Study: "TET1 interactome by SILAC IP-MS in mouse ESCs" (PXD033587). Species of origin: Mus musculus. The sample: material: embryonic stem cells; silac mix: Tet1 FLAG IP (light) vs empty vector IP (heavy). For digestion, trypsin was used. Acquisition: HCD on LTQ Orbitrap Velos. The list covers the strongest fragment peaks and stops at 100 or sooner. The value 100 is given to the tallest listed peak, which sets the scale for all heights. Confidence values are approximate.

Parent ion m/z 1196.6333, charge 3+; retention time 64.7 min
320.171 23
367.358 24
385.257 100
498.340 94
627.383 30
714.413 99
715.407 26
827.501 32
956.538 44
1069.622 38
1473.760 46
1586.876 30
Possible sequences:
- GTIEELASNQYVINGEVAILDSTTIEISELPIR - very likely, 90%
Elemental formula: C157H259N39O56
Monoisotopic mass: 3586.8618 Da
Intensity explained: 87%
Bonds covered: 9 of 32
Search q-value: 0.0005
Stretches of unproven order: G1-I19, D21-T24, P31-R33
Interpreted peaks: 385.257 -> y3, 498.340 -> y4, 627.383 -> y5, 714.413 -> y6, 827.501 -> y7, 956.538 -> y8, 1069.622 -> y9, 1473.760 -> y13, 1586.876 -> y14